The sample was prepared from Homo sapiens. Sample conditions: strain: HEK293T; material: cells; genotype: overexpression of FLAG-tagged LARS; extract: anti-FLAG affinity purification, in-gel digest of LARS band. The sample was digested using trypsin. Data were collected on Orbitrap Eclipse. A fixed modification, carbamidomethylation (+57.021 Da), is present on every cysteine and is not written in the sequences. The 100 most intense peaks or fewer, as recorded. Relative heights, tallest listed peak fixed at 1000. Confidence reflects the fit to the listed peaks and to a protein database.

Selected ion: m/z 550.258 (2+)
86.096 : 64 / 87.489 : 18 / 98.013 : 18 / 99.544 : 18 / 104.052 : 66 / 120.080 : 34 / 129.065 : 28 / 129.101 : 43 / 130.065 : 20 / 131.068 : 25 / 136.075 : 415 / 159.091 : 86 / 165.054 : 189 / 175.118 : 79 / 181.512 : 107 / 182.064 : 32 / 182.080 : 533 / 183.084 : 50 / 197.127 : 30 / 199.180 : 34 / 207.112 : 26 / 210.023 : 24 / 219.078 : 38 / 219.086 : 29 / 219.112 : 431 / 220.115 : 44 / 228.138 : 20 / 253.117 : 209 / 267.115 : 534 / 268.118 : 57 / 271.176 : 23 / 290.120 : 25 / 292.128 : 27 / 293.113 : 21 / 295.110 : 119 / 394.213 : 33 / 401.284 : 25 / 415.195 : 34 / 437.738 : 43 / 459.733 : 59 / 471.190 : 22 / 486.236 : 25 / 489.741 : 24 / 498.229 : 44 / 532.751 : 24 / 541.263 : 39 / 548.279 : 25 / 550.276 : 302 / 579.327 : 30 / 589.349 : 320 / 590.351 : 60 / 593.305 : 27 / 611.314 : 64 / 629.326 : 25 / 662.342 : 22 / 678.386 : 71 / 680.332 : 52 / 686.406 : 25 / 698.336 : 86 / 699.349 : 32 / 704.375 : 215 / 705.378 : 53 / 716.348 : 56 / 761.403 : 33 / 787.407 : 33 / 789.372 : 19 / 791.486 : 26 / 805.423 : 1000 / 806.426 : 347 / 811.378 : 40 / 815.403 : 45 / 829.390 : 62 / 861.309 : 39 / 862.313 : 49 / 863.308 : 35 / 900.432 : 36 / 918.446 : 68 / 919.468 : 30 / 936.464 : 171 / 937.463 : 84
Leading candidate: AGAGSATLSMAY, 99%
Calculated monoisotopic mass: 1098.5016 Da
Intensity explained: 25%
Backbone bonds with an ion: 6 of 11
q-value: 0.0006
Source protein: Malate dehydrogenase, mitochondrial (MDH2, P40926)
Location: 242-253
Species: Homo sapiens
Observed mass: 1098.501 Da
Assignments:
ion	m/z
y1	182.080
Imm-Y	136.075
y2	253.117
b9-H2O	698.336
b11	918.446
Imm-M	104.052
b8-H2O	611.314
Imm-L/I	86.096
b10-H2O	829.390
b9	716.348
y1 isotope	183.084
b7-H2O	498.229
b11-H2O	900.432
b6	415.195
b2	129.065
b8	629.326
y4	471.190